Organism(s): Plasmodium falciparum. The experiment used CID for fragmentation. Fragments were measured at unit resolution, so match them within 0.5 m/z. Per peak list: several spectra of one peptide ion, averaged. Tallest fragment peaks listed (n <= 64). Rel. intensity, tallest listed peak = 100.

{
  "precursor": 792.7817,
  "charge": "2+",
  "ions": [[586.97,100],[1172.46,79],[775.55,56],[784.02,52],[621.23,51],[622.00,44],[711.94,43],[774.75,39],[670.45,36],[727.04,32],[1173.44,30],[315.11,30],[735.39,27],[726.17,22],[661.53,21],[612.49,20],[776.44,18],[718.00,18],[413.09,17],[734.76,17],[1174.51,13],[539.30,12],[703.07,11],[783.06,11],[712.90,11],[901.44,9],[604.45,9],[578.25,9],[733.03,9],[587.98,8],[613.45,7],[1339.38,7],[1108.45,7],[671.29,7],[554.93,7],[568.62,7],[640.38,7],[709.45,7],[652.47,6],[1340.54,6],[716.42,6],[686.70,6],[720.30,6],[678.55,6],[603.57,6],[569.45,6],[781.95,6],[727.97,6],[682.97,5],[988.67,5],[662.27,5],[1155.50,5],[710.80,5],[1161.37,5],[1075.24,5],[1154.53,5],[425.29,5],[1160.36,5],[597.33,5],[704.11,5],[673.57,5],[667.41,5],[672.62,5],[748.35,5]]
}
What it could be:
#1 NMS(+79.97)PSSM(+15.99)NTNMM(+15.99)K - about even
#2 NMS(+79.97)PSSM(+15.99)NTNM(+15.99)MK - about even
Ions assigned, taking the likeliest candidate: b3-H3PO4 (315.11), b3 (413.09), y3 (425.29), y4 (539.30), y10++ (586.97), b5 (597.33), y11-H3PO4++ (621.23), y5 (640.38), y11-H2O++ (661.53), y11++ (670.45), b7-H3PO4 (733.03), parent-H2O++ (784.02), y7 (901.44), y10-H2O (1154.53), y10-NH3 (1155.50), b10 (1160.36), y10 (1172.46), y10 M+1 (1173.44), y11 (1339.38)